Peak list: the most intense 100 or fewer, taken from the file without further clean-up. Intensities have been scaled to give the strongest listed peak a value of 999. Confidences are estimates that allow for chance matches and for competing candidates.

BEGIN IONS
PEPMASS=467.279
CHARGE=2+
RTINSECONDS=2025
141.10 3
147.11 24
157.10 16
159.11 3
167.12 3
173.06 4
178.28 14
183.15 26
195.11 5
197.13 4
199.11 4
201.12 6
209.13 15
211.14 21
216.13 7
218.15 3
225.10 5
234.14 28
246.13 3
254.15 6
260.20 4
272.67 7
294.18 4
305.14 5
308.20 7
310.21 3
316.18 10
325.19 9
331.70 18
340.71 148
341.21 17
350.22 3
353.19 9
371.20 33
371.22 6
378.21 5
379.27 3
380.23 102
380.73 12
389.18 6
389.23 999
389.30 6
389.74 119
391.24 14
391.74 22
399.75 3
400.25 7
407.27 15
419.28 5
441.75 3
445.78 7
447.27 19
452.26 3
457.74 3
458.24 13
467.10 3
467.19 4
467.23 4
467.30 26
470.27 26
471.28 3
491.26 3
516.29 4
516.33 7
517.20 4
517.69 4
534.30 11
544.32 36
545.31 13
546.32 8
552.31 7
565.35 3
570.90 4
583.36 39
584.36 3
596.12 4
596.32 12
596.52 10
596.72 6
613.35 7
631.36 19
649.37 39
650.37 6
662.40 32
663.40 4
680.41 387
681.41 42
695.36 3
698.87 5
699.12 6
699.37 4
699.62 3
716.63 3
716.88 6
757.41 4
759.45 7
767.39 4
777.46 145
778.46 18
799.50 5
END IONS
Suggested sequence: [Carbamyl]-IPPLVHSK (very likely, 85%) or another sequence or form (long shot, 15%)
Share of listed intensity explained: 85% | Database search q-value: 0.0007 | Neutral mass: 932.543 Da | Residues whose order the peaks leave open: none
Explained peaks: 147.11 y1 | 157.10 b1 | 167.12 internal PP-CO | 183.15 internal PL-CO | 195.11 internal PP | 211.14 internal PL | 216.13 y2-H2O | 225.10 internal HS | 234.14 y2 | 254.15 b2 | 308.20 internal PPL | 310.21 internal PLV | 331.70 y6-H2O^2 | 340.71 y6^2 | 341.21 y6^2 M+1 | 350.22 internal LVH | 353.19 y3-H2O | 371.20 y3 | 380.23 y7-H2O^2 | 380.73 y7-H2O^2 M+1 | 389.23 y7^2 | 389.74 y7^2 M+1 | 407.27 internal PPLV | 447.27 internal PLVH | 452.26 y4-H2O | 470.27 y4 | 471.28 y4 M+1 | 534.30 internal PLVHS | 544.32 internal PPLVH | 565.35 y5-H2O | 583.36 y5 | 584.36 y5 M+1 | 631.36 internal PPLVHS | 662.40 y6-H2O | 663.40 y6-H2O M+1 | 680.41 y6 | 681.41 y6 M+1 | 759.45 y7-H2O | 777.46 y7 | 778.46 y7 M+1

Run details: Species in the dataset: Homo sapiens and Mus musculus. The digestion used trypsin. The peptide ions were fragmented by HCD; the mass spectrometer was Orbitrap Fusion Lumos.